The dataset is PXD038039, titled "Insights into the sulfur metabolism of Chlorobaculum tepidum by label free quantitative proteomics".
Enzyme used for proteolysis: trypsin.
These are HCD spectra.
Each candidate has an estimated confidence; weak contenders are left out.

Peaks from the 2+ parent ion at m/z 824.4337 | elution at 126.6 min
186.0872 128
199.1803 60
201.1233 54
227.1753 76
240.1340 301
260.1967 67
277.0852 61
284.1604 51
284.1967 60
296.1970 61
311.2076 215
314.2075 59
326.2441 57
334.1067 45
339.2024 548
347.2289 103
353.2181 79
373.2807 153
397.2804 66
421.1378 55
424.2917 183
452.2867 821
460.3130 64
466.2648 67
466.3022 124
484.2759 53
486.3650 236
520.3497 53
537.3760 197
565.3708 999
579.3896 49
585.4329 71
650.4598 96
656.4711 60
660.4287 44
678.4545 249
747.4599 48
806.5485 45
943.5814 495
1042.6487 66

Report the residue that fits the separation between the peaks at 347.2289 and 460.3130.
The residue mass of leucine or isoleucine (L/I) is 113.0841, which matches the gap of 113.0841.

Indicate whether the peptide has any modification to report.
Yes. On the peptide: oxidation on M6.

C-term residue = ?
Lysine, i.e. K.

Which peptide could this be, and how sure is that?
1) NASGEM[Oxidation]VPVSSIISLK	0.99

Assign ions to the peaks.
b2	186.0872
y2	260.1967
y3	347.2289
y4	460.3130
y6	660.4287
y7	747.4599
y9	943.5814
y10	1042.6487

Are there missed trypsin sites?
None were missed.

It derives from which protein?
Multidrug resistance protein, AcrB/AcrD family (CT1287, Q8KCX0), residues 795 to 810.